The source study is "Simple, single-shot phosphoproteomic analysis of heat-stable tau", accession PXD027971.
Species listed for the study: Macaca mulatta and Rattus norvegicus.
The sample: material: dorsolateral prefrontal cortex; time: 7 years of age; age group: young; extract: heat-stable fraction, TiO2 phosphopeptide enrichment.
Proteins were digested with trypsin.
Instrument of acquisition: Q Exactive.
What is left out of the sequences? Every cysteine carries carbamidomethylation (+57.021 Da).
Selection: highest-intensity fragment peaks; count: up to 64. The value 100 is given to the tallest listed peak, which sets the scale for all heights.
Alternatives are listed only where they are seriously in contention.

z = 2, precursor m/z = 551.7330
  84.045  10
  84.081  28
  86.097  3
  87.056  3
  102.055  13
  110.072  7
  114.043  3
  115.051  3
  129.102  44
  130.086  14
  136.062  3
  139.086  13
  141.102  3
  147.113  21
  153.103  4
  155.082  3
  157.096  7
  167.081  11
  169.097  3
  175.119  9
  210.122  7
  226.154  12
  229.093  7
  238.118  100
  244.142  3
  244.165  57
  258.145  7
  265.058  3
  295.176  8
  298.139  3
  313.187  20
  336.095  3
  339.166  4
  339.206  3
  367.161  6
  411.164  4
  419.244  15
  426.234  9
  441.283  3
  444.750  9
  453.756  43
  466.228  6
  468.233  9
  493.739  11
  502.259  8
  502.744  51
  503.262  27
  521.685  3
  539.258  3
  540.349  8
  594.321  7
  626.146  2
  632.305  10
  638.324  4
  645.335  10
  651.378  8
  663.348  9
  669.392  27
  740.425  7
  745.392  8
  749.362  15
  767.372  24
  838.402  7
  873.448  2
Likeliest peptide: S[Phospho]PAEVKS[Phospho]PK [70%] / S[Phospho]PEAVKS[Phospho]PK [5%]
These differ by one swap of neighbours.
Peak annotations, taking the likeliest candidate: 238.118: b(3)-H3PO4, 244.165: y(2), 502.744: parent-H3PO4++, 129.102: y(1)-H2O, 84.081: immonium K-NH3, 669.392: y(6)-H3PO4, 767.372: y(6), 147.113: y(1), 313.187: y(3)-H3PO4, 749.362: y(6)-H2O, 419.244: y(8)-H3PO4++, 130.086: y(1)-NH3, 102.055: immonium E, 226.154: y(2)-H2O, 167.081: b(2)-H3PO4, 84.045: immonium E-H2O, 468.233: y(8)++, 540.349: y(5)-H3PO4, 594.321: b(6)-H3PO4, 838.402: y(7), 740.425: y(7)-H3PO4, 367.161: b(4)-H3PO4, 466.228: b(5)-H3PO4, 411.164: y(3), 638.324: y(5), 539.258: y(4), 169.097: internal PA, 298.139: internal PAE, 441.283: y(4)-H3PO4, 336.095: b(3), 265.058: b(2), 141.102: internal PA-CO